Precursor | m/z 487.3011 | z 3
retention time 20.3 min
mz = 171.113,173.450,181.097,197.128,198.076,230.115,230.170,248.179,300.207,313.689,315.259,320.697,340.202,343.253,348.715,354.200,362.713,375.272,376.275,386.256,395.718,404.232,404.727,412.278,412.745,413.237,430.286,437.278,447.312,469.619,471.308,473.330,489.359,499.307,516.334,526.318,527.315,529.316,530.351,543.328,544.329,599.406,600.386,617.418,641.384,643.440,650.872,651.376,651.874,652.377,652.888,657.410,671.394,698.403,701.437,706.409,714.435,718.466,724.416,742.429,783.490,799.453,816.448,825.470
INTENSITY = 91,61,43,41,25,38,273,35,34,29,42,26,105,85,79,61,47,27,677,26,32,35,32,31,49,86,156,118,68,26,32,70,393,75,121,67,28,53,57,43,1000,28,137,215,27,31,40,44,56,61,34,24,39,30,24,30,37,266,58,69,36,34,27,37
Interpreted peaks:
y(1)	376.275
y(2)	489.359
y(3)	617.418
y(4)	718.466
b(1)	343.253
b(2)	430.286
b(3)	544.329
b(4)	641.384
b(5)	742.429
y(3)-H2O	599.406
y(3)-NH3	600.386
y(4)-NH3	701.437
b(2)-H2O	412.278
b(3)-H2O	526.318
b(5)-H2O	724.416
b(6)-H2O	825.470
a(1)	315.259
a(3)	516.334
a(5)	714.435
TQ internal	230.115
whole tag	230.170
Candidates:
  (tmt)-LSNPTTQIK(tmt) [0.99]
Formula: C59[13C]8H116N14[15N]2O19
Calculated mass: 1458.8812 Da
Error: +0.2 ppm
Explained intensity: 65%
Backbone bonds with an ion: 8 of 8
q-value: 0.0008
Protein match: Hypersensitive-induced response protein 3 (HIR3, Q9SRH6)
Residues: 90-98
Stretches of unproven order: none

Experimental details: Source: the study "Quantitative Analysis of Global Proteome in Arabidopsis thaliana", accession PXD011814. Taxonomy: Arabidopsis thaliana. Experimental condition: material: seedling. Proteolytic enzyme: trypsin. MS/MS on Q Exactive, fragmentation by HCD.